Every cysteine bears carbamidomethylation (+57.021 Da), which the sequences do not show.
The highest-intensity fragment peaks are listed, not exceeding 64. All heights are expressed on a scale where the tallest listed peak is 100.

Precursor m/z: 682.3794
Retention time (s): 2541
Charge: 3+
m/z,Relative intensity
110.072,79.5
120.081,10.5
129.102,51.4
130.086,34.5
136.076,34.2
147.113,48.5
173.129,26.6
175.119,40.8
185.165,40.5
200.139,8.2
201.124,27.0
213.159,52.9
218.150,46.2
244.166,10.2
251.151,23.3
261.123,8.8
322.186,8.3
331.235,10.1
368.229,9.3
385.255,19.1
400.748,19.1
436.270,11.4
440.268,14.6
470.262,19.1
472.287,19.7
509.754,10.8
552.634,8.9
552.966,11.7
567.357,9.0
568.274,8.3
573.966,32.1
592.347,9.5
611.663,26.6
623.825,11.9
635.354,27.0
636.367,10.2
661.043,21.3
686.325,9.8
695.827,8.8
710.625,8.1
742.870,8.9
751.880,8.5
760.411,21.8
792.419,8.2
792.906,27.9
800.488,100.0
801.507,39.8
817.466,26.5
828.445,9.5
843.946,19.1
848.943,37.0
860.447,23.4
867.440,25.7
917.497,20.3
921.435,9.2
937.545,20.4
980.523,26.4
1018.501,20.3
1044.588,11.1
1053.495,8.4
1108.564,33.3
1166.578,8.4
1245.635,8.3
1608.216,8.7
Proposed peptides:
* VLLHEM(+15.99)QIQHPTASLIAK - 0.99
Formula: C91H153N25O26S
Calculated monoisotopic mass: 2044.1139 Da
Precursor mass error: +1.2 ppm
Share of listed intensity explained: 57%
Bond coverage: 10 of 17
Protein match: T-complex protein 1 subunit zeta (CCT6A, P40227)
Residues: 62-79
Protein's organism: Homo sapiens
Neutral mass: 2044.116 Da
Residues whose order the peaks leave open: V1-L2, H4-E5, M6-Q7, P11-L15
Matched peaks:
  800.488 y8
  110.072 imm. H
  213.159 b2
  129.102 y1-H2O
  147.113 y1
  218.150 y2
  185.165 a2
  848.943 b15-H2O++
  130.086 y1-NH3
  573.966 y15+++
  201.124 y2-NH3
  611.663 y16+++
  980.523 b8
  867.440 b7
  860.447 y15++
  251.151 int(LH)
  661.043 precursor-CH4SO+++
  937.545 y9
  470.262 int(PTASL)
  400.748 y8++
  1044.588 b9-CH4SO
  331.235 y3
  592.347 b5
  828.445 y15-CH4SO++
  1245.635 b10
  200.139 y2-H2O

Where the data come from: Species sampled: Homo sapiens. Fragmentation was done with HCD.